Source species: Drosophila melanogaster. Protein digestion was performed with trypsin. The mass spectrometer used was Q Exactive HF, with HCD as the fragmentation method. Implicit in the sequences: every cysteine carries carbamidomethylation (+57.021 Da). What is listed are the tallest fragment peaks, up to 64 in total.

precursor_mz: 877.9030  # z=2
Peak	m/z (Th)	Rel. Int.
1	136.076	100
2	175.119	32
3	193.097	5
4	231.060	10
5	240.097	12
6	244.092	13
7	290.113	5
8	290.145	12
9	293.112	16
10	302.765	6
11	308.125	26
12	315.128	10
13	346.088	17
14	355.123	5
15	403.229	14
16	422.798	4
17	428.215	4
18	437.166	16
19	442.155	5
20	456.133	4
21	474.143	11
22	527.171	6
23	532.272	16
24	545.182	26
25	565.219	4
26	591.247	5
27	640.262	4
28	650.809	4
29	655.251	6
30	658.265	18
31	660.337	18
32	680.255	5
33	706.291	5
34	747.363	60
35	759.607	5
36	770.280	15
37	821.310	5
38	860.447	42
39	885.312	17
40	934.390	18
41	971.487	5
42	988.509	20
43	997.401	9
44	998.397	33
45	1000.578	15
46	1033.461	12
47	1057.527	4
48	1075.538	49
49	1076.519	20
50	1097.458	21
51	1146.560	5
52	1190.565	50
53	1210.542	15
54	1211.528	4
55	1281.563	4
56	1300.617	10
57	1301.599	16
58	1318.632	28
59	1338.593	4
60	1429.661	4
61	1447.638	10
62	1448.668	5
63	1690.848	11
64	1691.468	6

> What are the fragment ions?
y1 (175.119) | y2 (290.145) | y3 (403.229) | y4 (532.272) | y5 (660.337) | y6 (747.363) | y7 (860.447) | y8 (988.509) | y9 (1075.538) | y10 (1190.565) | y11 (1318.632) | b3 (308.125) | b4 (437.166) | b5 (565.219) | b6 (680.255) | y8-NH3 (971.487) | y9-H2O (1057.527) | y11-H2O (1300.617) | y11-NH3 (1301.599) | y11-H2O(2+) (650.809) | y12-H2O (1429.661) | b3-H2O (290.113) | internal QD (244.092) | internal YE (293.112) | imm(Y) (136.076)

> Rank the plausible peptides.
- SGYEQDSQLSQELDR (fairly high)

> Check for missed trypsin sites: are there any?
Missed sites: 0.

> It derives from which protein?
Titin (sls, Q9I7U4), residues 233 to 247.

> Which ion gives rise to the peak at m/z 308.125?
You are looking at b3 at m/z 308.125, which corresponds to the first 3 residues (SGY), charge 1+.